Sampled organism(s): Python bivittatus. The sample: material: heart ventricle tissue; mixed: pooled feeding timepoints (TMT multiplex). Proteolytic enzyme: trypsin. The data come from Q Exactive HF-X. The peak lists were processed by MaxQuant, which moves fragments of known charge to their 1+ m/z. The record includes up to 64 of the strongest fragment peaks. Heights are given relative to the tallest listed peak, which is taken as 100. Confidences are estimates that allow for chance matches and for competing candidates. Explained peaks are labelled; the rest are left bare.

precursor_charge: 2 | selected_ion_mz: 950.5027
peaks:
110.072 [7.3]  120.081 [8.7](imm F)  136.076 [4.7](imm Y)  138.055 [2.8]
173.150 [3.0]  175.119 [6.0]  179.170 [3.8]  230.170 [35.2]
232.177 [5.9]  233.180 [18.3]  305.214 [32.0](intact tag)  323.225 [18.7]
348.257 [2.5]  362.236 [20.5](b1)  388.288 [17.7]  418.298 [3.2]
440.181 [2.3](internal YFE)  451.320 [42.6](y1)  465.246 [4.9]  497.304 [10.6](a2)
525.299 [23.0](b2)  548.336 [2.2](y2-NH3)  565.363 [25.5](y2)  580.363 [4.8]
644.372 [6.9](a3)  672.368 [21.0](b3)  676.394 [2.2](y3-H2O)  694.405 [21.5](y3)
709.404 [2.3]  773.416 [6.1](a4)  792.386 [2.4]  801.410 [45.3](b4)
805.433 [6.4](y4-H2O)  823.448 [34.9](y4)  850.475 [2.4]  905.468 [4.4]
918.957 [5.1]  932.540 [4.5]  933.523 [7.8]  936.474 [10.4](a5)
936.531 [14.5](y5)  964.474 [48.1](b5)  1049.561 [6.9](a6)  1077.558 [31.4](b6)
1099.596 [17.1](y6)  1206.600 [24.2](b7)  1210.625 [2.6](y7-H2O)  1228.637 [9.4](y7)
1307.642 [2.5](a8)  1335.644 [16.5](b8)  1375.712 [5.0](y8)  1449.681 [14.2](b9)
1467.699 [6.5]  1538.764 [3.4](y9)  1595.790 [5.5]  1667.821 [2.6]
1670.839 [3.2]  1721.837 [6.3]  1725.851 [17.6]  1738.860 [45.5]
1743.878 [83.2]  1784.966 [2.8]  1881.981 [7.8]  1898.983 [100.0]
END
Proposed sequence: [+304.2071]-GYFEYIEENK[+304.2071]
Match confidence: 0.99
Other contenders: none found
Modifications: a TMTpro tag on the N-terminus and a TMTpro tag on K10 | Formula: C76[13C]14H132N14[15N]4O26 | Calculated mass: 1898.9911 Da | Bonds covered: 9 of 9 | Measured neutral mass: 1898.991 Da